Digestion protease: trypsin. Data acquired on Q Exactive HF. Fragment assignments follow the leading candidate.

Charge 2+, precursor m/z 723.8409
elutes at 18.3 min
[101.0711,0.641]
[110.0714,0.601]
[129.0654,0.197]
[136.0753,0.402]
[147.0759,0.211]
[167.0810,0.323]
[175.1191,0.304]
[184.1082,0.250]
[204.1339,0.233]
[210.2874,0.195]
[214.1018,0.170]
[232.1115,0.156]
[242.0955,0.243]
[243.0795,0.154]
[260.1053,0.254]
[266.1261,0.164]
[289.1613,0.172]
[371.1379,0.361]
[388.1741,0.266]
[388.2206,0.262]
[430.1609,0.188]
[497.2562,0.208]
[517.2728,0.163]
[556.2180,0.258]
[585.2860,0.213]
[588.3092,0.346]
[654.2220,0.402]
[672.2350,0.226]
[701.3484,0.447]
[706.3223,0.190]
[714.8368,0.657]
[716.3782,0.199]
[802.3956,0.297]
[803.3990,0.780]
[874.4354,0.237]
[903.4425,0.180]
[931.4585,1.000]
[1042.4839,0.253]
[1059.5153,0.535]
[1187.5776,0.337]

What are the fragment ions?
y1 at 175.1191; y2 at 289.1613; y4 at 517.2728; y5 at 588.3092; y7 at 803.3990; y8 at 874.4354; y9 at 931.4585; y10 at 1059.5153; y11 at 1187.5776; b2 at 260.1053; y10-NH3 at 1042.4839; y11-H2O^2+ at 585.2860; b2-H2O at 242.0955; b2-NH3 at 243.0795; b3-NH3 at 371.1379; b5-NH3 at 556.2180; a1 at 101.0711; a2 at 232.1115; precursor-H2O^2+ at 714.8368; GA internal at 129.0654

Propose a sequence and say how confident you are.
QMQQGASQAEVNR [very high, 99%]

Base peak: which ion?
m/z: 931.4585 | Ion: y9 | Description: the last 9 residues (GASQAEVNR), charge 1+